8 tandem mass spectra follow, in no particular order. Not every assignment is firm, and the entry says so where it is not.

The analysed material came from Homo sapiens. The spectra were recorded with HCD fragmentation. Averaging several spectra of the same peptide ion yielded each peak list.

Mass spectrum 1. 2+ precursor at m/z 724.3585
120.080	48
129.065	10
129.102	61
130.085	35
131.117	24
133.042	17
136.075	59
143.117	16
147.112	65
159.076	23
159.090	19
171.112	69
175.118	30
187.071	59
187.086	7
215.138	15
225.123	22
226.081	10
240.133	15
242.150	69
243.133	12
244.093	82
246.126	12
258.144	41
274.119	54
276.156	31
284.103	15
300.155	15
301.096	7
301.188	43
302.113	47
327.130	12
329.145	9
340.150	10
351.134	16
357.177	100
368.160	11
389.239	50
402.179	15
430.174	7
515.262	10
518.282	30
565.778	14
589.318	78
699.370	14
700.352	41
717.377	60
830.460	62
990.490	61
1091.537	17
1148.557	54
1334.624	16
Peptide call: LGEGTC(cam)LQAELEK
Est. probability: 99%
Peak annotations: b4+ at 357.177, internal-GEG at 244.093, y5+ at 589.318, b2+ at 171.112, internal-LQ at 242.150, y1+ at 147.112, y7+ at 830.460, y1-H2O+ at 129.102, y8+ at 990.490, y6+ at 717.377, internal-GE at 187.071, internal-C(cam)L at 274.119, y10+ at 1148.557, y3+ at 389.239, y2-H2O+ at 258.144, y6-NH3+ at 700.352, y1-NH3+ at 130.085, y2+ at 276.156, y4+ at 518.282, internal-GT at 159.076, internal-EL-H2O at 225.123, imm(C(cam)) at 133.042, y9+ at 1091.537, a2+ at 143.117, y12+ at 1334.624, internal-EL-CO at 215.138, internal-C(cam)LQ at 402.179, b3+ at 300.155, y6-H2O+ at 699.370, y10-H2O++ at 565.778, internal-C(cam)L-CO at 246.126, internal-EL at 243.133, internal-GEG-H2O at 226.081, internal-QAE at 329.145

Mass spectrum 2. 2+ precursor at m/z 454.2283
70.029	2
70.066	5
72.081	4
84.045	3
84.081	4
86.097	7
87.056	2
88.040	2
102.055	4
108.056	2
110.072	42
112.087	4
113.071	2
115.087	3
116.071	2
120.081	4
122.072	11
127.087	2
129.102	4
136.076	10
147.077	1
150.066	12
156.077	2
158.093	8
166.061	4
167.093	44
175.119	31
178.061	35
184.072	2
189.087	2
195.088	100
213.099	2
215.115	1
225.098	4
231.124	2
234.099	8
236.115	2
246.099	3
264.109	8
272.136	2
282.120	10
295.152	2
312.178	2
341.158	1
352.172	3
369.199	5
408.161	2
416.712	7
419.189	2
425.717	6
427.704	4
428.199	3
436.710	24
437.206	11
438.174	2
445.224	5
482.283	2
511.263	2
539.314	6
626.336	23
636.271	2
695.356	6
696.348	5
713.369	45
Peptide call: GHSSGLGHR
Est. probability: 99%
Peak annotations: b2+ at 195.088, y7+ at 713.369, a2+ at 167.093, imm(H) at 110.072, y1+ at 175.119, y6+ at 626.336, b3+ at 282.120, b3-H2O+ at 264.109, y1-NH3+ at 158.093, imm(L/I) at 86.097, y8-H2O++ at 416.712, y7-H2O+ at 695.356, y8++ at 425.717, y3+ at 369.199, prec-H2O++ at 445.224, y7-NH3+ at 696.348, internal-HS at 225.098, imm(R-NH3) at 112.087, y3-NH3+ at 352.172, y2-NH3+ at 295.152, y2+ at 312.178, b5-H2O+ at 408.161, y4+ at 482.283

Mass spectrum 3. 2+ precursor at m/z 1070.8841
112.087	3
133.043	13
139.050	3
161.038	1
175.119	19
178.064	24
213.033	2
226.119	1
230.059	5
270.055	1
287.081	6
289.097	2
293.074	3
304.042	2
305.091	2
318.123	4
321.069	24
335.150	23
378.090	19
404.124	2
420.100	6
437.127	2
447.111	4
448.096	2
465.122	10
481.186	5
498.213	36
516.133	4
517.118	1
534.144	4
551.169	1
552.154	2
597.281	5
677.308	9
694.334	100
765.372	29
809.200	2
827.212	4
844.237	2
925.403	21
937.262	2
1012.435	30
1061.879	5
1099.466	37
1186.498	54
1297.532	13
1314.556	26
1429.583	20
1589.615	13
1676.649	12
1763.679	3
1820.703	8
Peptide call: C(cam)C(cam)GSSC(cam)DQSSSC(cam)APVYC(cam)R
Est. probability: 99%
Peak annotations: y5+ at 694.334, y10+ at 1186.498, y9+ at 1099.466, y3+ at 498.213, y8+ at 1012.435, y6+ at 765.372, y11+ at 1314.556, b2+ at 321.069, y2+ at 335.150, y7+ at 925.403, y12+ at 1429.583, b3+ at 378.090, y1+ at 175.119, y11-NH3+ at 1297.532, a1+ at 133.043, y13+ at 1589.615, y14+ at 1676.649, b4+ at 465.122, y5-NH3+ at 677.308, y16+ at 1820.703, internal-C(cam)GS-H2O at 287.081, y4+ at 597.281, y3-NH3+ at 481.186, prec-H2O++ at 1061.879, b7+ at 827.212, b5-H2O+ at 534.144, b4-H2O+ at 447.111, y2-NH3+ at 318.123, a2+ at 293.074, y15+ at 1763.679, imm(R-NH3) at 112.087, internal-C(cam)DQ at 404.124, a4+ at 437.127, b5+ at 552.154, internal-C(cam)GS at 305.091, b8-H2O+ at 937.262, b7-H2O+ at 809.200

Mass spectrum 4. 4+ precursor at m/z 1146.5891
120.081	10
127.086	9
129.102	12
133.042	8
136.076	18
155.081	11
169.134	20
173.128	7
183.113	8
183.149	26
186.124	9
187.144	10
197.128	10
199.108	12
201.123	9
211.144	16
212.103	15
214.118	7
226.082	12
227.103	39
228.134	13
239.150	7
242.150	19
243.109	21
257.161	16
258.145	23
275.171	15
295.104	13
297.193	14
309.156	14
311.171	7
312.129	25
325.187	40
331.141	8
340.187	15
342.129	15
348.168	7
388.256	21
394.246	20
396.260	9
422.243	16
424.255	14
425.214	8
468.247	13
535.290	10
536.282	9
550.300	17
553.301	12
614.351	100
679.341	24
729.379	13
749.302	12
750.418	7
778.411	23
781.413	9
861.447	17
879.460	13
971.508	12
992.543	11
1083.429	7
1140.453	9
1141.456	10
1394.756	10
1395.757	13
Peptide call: MFGSVALGPVC(cam)PTVC(cam)PPGGIHQVTVNESLLAPLNVELDPEIQK
Est. probability: 60%
Peak annotations: y5+ at 614.351, internal-PLN at 325.187, y2-NH3+ at 258.145, y3+ at 388.256, internal-ALG at 242.150, internal-PPGGI at 422.243, y2-H2O+ at 257.161, y2+ at 275.171, internal-PEI at 340.187, internal-DPE at 342.129, internal-PGG at 212.103, internal-PPGG at 309.156, internal-PLNV at 424.255, internal-GGI at 228.134, y12+ iso1 at 1395.757, internal-PEIQ at 468.247, y6+ at 729.379, y8+ at 971.508, internal-PLNVE at 553.301, y1-H2O+ at 129.102, y12+ at 1394.756, imm(F) at 120.081, imm(C(cam)) at 133.042

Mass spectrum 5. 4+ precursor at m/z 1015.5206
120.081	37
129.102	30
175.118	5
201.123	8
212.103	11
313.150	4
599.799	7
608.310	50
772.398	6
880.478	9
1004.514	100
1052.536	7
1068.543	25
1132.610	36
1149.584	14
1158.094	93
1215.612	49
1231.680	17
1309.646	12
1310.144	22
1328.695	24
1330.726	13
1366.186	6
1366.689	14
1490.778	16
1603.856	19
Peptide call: KILQGNENGNFIISTDPNTNEGVLC(cam)VVKPLNYEVNR
Est. probability: 90%
Peak annotations: y8+ at 1004.514, y20++ at 1158.094, b11++ at 608.310, b11+ at 1215.612, imm(F) at 120.081, y9+ at 1132.610, b10+ at 1068.543, b12+ at 1328.695, y23++ iso1 at 1310.144, y13+ at 1603.856, y10+ at 1231.680, y12+ at 1490.778, y24++ iso1 at 1366.689, y20-NH3++ at 1149.584, y23++ at 1309.646, internal-PN at 212.103, y15++ at 880.478, internal-IS at 201.123, b11-NH3++ at 599.799, y18++ at 1052.536, y20+++ at 772.398, y24++ at 1366.186, y1+ at 175.118, internal-PNT at 313.150

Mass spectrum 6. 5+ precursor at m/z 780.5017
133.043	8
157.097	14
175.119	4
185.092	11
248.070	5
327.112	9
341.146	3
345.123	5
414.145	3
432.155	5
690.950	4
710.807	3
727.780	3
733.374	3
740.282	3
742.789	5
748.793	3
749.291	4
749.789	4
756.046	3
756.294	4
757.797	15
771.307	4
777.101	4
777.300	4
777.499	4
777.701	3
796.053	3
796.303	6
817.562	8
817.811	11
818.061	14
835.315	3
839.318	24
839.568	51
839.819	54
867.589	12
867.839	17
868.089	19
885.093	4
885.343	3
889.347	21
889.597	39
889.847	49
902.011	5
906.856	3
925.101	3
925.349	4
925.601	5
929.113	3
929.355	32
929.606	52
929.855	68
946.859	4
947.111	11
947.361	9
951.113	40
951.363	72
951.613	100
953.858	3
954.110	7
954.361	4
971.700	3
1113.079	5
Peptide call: PSC(cam)SISSC(cam)C(cam)RPSC(cam)C(cam)ESSC(cam)C(cam)RPC(cam)C(cam)C(cam)VRPVC(cam)GR
Est. probability: 60%
Peak annotations: a2+ at 157.097, b2+ at 185.092, b3-H2O+ at 327.112, imm(C(cam)) at 133.043, y21+++ at 902.011, b4+ at 432.155, b3+ at 345.123, y16+++ at 690.950, prec-NH3^5 at 777.101, prec-NH3^5 iso1 at 777.300, y1+ at 175.119, prec-NH3^5 iso2 at 777.499, b4-H2O+ at 414.145, prec-NH3^5 iso3 at 777.701, y11++ at 710.807

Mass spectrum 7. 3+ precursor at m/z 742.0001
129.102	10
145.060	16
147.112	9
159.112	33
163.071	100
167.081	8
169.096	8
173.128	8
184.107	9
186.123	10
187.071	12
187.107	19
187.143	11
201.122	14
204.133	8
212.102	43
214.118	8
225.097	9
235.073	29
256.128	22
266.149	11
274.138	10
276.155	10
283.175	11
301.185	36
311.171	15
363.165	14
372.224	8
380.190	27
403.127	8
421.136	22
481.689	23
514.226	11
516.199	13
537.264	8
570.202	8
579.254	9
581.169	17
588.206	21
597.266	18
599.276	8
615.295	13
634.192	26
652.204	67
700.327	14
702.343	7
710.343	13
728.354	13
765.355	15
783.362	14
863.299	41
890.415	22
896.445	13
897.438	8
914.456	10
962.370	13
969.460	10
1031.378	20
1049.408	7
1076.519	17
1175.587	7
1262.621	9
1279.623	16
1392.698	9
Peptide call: M(ox)SGEC(cam)APNVSVSVSTSHTTISG
Est. probability: 99%
Peak annotations: y2+ at 163.071, b6+ at 652.204, internal-PN at 212.102, b8+ at 863.299, internal-VS-CO at 159.112, b2+ at 235.073, b6-H2O+ at 634.192, b4+ at 421.136, internal-SVS-H2O at 256.128, y9+ at 890.415, b6-CH4SO+ at 588.206, b10-H2O+ at 1031.378, internal-VS at 187.107, y11+ at 1076.519, b5+ at 581.169, y2-H2O+ at 145.060, internal-PNV at 311.171, internal-IS at 201.122, b9+ at 962.370, internal-GE at 187.071, internal-NV-CO at 186.123, y3+ at 276.155, internal-SVS at 274.138, internal-PN-CO at 184.107, internal-SH at 225.097, y13+ at 1262.621, internal-AP at 169.096, internal-IS-CO at 173.128, b4-H2O+ at 403.127, internal-NV at 214.118, y7+ at 702.343, y12+ at 1175.587, b10+ at 1049.408

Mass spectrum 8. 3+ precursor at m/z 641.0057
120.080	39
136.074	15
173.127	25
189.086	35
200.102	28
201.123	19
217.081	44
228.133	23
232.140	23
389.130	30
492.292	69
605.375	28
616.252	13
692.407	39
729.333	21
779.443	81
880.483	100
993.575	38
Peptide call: SEGDIGGIAQITSSLFLGR
Est. probability: 99%
Peak annotations: y8+ at 880.483, y7+ at 779.443, y4+ at 492.292, b2+ at 217.081, y6+ at 692.407, imm(F) at 120.080, y9+ at 993.575, a2+ at 189.086, b4+ at 389.130, internal-AQ at 200.102, y5+ at 605.375, internal-SL-CO at 173.127, y2+ at 232.140, internal-IGG at 228.133, b8+ at 729.333, internal-SL at 201.123, b7+ at 616.252